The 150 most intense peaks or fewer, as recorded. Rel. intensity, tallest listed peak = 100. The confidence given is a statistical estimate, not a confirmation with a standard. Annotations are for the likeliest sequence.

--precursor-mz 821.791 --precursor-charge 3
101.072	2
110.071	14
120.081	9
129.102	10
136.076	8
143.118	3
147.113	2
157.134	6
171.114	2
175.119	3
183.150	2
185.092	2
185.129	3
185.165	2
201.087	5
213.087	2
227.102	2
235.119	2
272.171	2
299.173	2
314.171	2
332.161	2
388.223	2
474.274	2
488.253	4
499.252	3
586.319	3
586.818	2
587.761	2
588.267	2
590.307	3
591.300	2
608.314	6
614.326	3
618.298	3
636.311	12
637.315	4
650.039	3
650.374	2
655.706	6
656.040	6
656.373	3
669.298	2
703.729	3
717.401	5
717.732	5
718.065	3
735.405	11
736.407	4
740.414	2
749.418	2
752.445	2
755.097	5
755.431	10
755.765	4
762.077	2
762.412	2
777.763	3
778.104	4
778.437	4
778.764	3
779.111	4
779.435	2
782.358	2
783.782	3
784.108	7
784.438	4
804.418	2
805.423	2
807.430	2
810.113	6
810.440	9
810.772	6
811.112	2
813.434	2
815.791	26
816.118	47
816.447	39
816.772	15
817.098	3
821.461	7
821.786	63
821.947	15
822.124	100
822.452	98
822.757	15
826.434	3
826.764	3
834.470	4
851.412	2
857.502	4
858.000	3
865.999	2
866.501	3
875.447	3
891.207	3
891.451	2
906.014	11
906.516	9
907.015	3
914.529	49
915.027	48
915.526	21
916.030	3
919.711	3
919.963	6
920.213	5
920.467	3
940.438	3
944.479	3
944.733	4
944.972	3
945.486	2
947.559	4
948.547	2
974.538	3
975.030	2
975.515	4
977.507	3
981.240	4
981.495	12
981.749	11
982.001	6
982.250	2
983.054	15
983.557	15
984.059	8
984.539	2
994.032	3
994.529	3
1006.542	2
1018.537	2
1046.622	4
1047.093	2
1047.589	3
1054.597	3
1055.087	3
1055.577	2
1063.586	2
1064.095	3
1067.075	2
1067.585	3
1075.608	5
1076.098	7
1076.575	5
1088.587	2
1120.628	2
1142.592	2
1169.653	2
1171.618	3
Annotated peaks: [(865.999, "y15(2+)"), (914.529, "y16(2+)"), (983.054, "y17(2+)"), (1047.093, "y18(2+)"), (1075.608, "y19(2+)"), (717.401, "y19(3+)"), (755.097, "y20(3+)"), (201.087, "b2"), (314.171, "b3"), (499.252, "b5"), (636.311, "b6"), (906.014, "y16-NH3(2+)"), (974.538, "y17-NH3(2+)"), (1067.075, "y19-NH3(2+)"), (618.298, "b6-H2O"), (608.314, "a6"), (815.791, "p-H2O(3+)"), (816.118, "p-NH3(3+)"), (821.786, "p(3+)"), (143.118, "int. LG-CO"), (157.134, "int. AL-CO"), (171.114, "int. LG"), (185.129, "int. AL"), (235.119, "int. HP"), (299.173, "int. LGQ"), (101.072, "immonium Q"), (110.071, "immonium H"), (120.081, "immonium F"), (637.315, "b6 M+1"), (717.732, "y19(3+) M+1"), (718.065, "y19(3+) M+2"), (755.431, "y20(3+) M+1"), (755.765, "y20(3+) M+2"), (816.447, "p-NH3(3+) M+1"), (822.124, "p(3+) M+1"), (822.452, "p(3+) M+2"), (866.501, "y15(2+) M+1"), (906.516, "y16-NH3(2+) M+1"), (907.015, "y16-NH3(2+) M+2"), (915.027, "y16(2+) M+1"), (915.526, "y16(2+) M+2"), (916.030, "y16(2+) M+3"), (983.557, "y17(2+) M+1"), (984.059, "y17(2+) M+2"), (1047.589, "y18(2+) M+1"), (1067.585, "y19-NH3(2+) M+1")]
Peptide: EALGQHPVEIVGAKIRSLFERN (90%)
Mods: none; Calculated monoisotopic mass: 2462.3394 Da; Explained intensity: 64%; Backbone bonds with an ion: 6 of 21; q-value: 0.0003; Source protein: Ketol-acid reductoisomerase (NADP(+)) (ilvC, B2URB8)

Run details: The origin of the sample is Akkermansia muciniphila ATCC BAA-835. The sample: strain: MucT (ATCC BAA-835); material: cells; medium: basal medium; treatment: vehicle control; time: 12 h. The enzyme used for digestion was trypsin. Which instrument and fragmentation? Orbitrap Exploris 480 and HCD.